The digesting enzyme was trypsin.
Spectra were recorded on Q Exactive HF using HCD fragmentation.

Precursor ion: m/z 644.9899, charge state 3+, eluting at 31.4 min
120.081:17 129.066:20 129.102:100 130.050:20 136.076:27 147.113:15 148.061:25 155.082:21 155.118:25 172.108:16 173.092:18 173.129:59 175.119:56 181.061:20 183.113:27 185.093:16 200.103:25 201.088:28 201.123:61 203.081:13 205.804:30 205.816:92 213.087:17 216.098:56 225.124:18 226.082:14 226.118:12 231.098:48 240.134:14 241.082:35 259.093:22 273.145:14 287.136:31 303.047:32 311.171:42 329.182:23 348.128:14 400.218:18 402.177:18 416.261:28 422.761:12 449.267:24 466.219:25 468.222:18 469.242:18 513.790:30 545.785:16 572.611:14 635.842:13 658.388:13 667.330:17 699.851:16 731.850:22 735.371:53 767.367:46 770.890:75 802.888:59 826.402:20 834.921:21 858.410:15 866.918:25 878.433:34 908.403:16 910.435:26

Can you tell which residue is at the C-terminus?
That is arginine (R).

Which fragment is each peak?
173.129 (a2) | 175.119 (y1) | 183.113 (b2-H2O) | 201.123 (b2) | 287.136 (int SQA) | 311.171 (b3-H2O) | 329.182 (b3) | 400.218 (b4) | 416.261 (y3) | 513.790 (y8-CH4SO²⁺) | 545.785 (y8²⁺) | 658.388 (y5) | 667.330 (y10²⁺) | 699.851 (y11-CH4SO²⁺) | 731.850 (y11²⁺) | 735.371 (y12-CH4SO²⁺) | 767.367 (y12²⁺) | 770.890 (y13-CH4SO²⁺) | 802.888 (y13²⁺) | 834.921 (y14-CH4SO²⁺) | 858.410 (y14-NH3²⁺) | 866.918 (y14²⁺) | 878.433 (y15-CH4SO²⁺) | 910.435 (y15²⁺)

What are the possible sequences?
LSQAAEQDEM[Oxidation]RLELQR (confidence 99%)

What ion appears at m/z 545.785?
The peak at m/z 545.785 is the ion y8²⁺, which here means the last 8 residues (EMRLELQR), charge 2+.